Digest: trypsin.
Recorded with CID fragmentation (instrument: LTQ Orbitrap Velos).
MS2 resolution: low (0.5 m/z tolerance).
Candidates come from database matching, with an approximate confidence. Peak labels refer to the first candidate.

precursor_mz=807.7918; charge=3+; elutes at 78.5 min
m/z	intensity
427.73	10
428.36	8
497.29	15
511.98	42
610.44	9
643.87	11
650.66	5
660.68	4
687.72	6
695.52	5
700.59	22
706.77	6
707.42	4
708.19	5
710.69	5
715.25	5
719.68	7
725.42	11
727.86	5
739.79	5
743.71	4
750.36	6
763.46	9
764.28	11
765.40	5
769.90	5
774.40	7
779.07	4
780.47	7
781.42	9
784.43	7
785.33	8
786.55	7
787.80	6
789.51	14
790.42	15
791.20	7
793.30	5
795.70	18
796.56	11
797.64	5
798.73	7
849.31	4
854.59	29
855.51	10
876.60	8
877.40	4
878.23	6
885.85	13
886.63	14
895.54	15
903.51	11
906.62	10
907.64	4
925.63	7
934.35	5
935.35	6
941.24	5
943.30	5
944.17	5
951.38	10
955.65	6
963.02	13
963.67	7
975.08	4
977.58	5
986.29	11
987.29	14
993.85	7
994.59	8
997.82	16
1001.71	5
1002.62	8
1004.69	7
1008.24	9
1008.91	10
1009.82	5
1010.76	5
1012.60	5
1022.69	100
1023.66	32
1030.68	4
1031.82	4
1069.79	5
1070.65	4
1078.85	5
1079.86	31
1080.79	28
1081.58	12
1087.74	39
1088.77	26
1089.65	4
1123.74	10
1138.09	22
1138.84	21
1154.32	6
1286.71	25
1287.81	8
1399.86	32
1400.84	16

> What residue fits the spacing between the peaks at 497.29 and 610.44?
The gap equals 113.15 and corresponds to leucine or isoleucine (L/I), which has a residue mass of 113.08.

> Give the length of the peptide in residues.
Its length is 23 residues.

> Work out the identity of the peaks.
y4 (428.36), b5 (497.29), y10²⁺ (511.98), b6 (610.44), b12²⁺ (643.87), b13²⁺ (700.59), b7 (725.42), y14²⁺ (764.28), b15²⁺ (784.43), y8 (854.59), y8 iso1 (855.51), b9 (895.54), y17²⁺ (906.62), y9 (925.63), y18²⁺ (963.02), b19²⁺ (997.82), y19²⁺ (1012.60), y10 (1022.69), y10 iso1 (1023.66), b11 (1123.74), b22²⁺ (1138.09), b12 (1286.71), b12 iso1 (1287.81), b13 (1399.86), b13 iso1 (1400.84)

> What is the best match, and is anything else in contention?
GVQLVIDAVLDYLPAPTDIPAIK
Certainty: 99%

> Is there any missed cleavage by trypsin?
There are none.

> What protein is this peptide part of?
Elongation factor G (fusA, Q18CF4), residues 266 to 288.

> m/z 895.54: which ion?
m/z 895.54 is labelled b9, which refers to the first 9 residues (GVQLVIDAV), charge 1+.

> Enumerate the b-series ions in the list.
b5, b6, b7, b9, b11, b12, b13, b15, b19 and b22.